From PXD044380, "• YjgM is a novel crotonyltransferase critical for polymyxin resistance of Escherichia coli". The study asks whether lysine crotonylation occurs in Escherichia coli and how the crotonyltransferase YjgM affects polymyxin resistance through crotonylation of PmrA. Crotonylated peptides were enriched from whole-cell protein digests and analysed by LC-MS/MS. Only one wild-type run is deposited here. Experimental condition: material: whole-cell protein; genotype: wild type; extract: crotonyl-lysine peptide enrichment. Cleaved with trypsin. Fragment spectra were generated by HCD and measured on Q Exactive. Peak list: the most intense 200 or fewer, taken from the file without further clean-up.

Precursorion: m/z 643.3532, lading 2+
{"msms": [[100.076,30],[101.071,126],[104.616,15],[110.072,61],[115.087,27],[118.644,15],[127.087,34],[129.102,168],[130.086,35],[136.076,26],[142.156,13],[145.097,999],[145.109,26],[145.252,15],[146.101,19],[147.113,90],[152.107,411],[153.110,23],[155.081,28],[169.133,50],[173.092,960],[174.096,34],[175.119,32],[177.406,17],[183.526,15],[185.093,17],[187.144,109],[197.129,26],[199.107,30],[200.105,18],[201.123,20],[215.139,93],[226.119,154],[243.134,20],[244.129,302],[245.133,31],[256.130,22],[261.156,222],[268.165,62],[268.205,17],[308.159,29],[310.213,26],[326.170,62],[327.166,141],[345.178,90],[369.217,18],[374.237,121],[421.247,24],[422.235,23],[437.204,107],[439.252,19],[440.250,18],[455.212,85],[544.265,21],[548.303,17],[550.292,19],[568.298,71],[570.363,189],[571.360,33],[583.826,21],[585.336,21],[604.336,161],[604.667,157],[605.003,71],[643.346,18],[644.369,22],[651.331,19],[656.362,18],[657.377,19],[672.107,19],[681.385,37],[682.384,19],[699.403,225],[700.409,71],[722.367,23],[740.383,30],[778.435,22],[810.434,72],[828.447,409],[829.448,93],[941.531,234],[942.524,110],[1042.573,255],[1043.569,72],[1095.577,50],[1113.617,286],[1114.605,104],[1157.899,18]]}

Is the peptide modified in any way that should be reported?
Yes. Reportable: crotonylation on K8.

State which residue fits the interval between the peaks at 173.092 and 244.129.
The gap comes to 71.037. The residue that fits is alanine (A), residue mass 71.037.

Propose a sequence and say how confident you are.
#1 TAATLEEK(cr)LNK | fairly high

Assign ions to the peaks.
129.102: y1-H2O; 130.086: y1-NH3; 145.097: a2; 146.101: a2 M+1; 147.113: y1; 155.081: b2-H2O; 173.092: b2; 174.096: b2 M+1; 187.144: int. TL-CO; 197.129: int. TL-H2O; 215.139: int. TL; 226.119: b3-H2O; 243.134: int. LE; 244.129: b3; 245.133: b3 M+1; 261.156: y2; 308.159: int. EK(cr)-H2O; 310.213: int. K(cr)L; 326.170: int. EK(cr); 327.166: b4-H2O; 345.178: b4; 374.237: y3; 421.247: int. EK(cr)L-H2O; 437.204: int. EEK(cr)-H2O; 439.252: int. EK(cr)L; 440.250: b5-H2O; 455.212: int. EEK(cr); 548.303: y9-H2O^2; 568.298: int. LEEK(cr); 570.363: y4; 583.826: y10-H2O^2; 699.403: y5; 700.409: y5 M+1; 810.434: y6-H2O; 828.447: y6; 829.448: y6 M+1; 941.531: y7; 1042.573: y8; 1043.569: y8 M+1; 1113.617: y9

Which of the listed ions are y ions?
y1, y2, y3, y4, y5, y6, y7, y8 and y9.

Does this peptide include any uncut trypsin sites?
Missed cleavages: none.